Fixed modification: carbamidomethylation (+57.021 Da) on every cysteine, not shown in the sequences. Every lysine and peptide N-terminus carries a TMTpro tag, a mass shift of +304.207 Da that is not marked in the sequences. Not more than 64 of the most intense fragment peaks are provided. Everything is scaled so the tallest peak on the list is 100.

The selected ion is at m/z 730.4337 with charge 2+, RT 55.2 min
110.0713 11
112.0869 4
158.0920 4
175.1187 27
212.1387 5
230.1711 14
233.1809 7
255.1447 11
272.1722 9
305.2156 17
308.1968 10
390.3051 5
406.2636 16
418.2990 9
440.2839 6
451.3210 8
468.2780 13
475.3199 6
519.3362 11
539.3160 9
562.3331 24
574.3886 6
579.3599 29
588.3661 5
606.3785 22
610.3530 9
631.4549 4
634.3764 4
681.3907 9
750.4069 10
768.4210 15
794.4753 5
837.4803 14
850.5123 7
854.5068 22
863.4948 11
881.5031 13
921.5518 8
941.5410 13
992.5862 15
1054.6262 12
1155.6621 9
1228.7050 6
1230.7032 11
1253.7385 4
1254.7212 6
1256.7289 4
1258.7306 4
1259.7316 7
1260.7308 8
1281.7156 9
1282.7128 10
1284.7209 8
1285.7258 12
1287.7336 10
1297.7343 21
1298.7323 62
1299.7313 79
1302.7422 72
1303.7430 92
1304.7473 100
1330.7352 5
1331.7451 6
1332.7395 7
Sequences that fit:
1. YAAASLPPLPR | almost certain
Elemental formula: C62[13C]7H111N15[15N]2O17
Calculated mass: 1458.8519 Da
Intensity explained: 26%
Bonds covered: 8 of 10
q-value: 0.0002
Source protein: HCLS1-binding protein 3 (HS1BP3, Q53T59)
Position in protein: 85-95
Organism: Homo sapiens
Measured neutral mass: 1458.853 Da
Matched peaks:
ion	m/z
y1	175.1187
y2	272.1722
y5	579.3599
y8	850.5123
y9	921.5518
y10	992.5862
b1	468.2780
b2	539.3160
b3	610.3530
b4	681.3907
b5	768.4210
b6	881.5031
y1-NH3	158.0920
y2-NH3	255.1447
y5-NH3	562.3331
b5-H2O	750.4069
b6-H2O	863.4948
a1	440.2839
LPP internal	308.1968
Imm-R-NH3	112.0869
whole tag	305.2156

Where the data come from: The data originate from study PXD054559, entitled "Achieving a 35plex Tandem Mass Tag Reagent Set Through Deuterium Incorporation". Organism(s): Homo sapiens. The sample: material: cells. enzyme=trypsin. Ion dissociation was performed by HCD.